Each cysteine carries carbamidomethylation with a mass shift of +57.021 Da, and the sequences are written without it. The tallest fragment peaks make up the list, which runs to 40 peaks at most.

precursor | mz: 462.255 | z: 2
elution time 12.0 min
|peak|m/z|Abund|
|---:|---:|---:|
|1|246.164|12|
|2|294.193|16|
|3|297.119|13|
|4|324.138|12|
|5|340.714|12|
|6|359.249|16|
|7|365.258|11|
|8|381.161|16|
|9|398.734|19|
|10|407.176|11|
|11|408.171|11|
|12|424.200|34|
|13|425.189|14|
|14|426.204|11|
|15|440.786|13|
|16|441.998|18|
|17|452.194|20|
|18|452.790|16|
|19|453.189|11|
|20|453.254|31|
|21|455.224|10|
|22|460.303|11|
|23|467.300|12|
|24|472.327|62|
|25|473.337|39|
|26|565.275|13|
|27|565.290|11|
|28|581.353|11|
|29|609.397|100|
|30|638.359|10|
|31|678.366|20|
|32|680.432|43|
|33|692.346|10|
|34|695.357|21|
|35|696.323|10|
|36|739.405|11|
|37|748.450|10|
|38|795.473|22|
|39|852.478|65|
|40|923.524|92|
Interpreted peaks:
359.249  y3 +IAR
472.327  y4 +I
609.397  y5 +H
680.432  y6 +A
340.714  y6 2+
852.478  y8 +GD
452.194  b5
565.275  b6 +I
678.366  b7 +I
297.119  b4-H2O
424.200  a5
453.254  precursor-H2O 2+
Proposed peptide: AGDAHIIAR [very high]
Modified residues: none
Formula: C39H66N14O12

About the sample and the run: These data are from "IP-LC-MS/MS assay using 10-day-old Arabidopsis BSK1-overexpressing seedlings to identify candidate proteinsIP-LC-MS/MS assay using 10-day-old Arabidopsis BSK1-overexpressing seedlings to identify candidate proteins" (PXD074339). Source species: Arabidopsis thaliana. Experimental condition: material: seedlings; time: 10 days; extract: anti-GFP immunoprecipitation. enzyme=trypsin. Fragmentation was carried out by CID, with timsTOF Pro as the instrument.